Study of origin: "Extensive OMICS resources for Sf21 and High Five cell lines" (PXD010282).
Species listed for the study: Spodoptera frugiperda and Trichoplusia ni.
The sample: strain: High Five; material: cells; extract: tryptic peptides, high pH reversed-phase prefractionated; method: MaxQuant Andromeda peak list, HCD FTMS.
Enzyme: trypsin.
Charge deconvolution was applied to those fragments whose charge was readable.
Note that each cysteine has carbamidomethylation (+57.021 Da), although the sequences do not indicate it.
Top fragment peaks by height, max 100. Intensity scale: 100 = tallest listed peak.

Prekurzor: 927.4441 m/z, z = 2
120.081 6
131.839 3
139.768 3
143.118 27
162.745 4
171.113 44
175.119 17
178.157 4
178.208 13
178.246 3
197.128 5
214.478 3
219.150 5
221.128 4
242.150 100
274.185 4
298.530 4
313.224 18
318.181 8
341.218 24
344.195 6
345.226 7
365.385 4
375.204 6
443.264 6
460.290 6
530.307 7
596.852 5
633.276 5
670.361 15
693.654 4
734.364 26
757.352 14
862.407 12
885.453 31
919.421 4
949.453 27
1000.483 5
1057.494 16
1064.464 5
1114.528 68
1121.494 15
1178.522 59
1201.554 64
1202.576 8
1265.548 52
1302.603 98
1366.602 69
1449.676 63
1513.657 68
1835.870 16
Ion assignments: 175.119 [y1+] | 274.185 [y2+] | 345.226 [y3+] | 530.307 [y5+] | 734.364 [y7+] | 862.407 [y8+] | 949.453 [y9+] | 1064.464 [y10+] | 1121.494 [y11+] | 1178.522 [y12+] | 1265.548 [y13+] | 633.276 [y13++] | 1366.602 [y14+] | 1513.657 [y15+] | 757.352 [y15++] | 171.113 [b2+] | 242.150 [b3+] | 341.218 [b4+] | 670.361 [y7-CH4SO+] | 885.453 [y9-CH4SO+] | 1000.483 [y10-CH4SO+] | 1114.528 [y12-CH4SO+] | 1201.554 [y13-CH4SO+] | 1302.603 [y14-CH4SO+] | 1449.676 [y15-CH4SO+] | 143.118 [a2+] | 313.224 [a4+] | 318.181 [internal AVF] | 120.081 [immonium F]
Candidate peptides:
  GLAVFTSGGDSQGM[+15.9949]NAAVR | 99%
Modified residues: oxidation on M14
Formula: C76H124N24O28S
Monoisotopic mass: 1852.8738 Da
Precursor error: -0.1 ppm
Order not fixed by the main ion series: G1-L2, G13-M14, N15-A16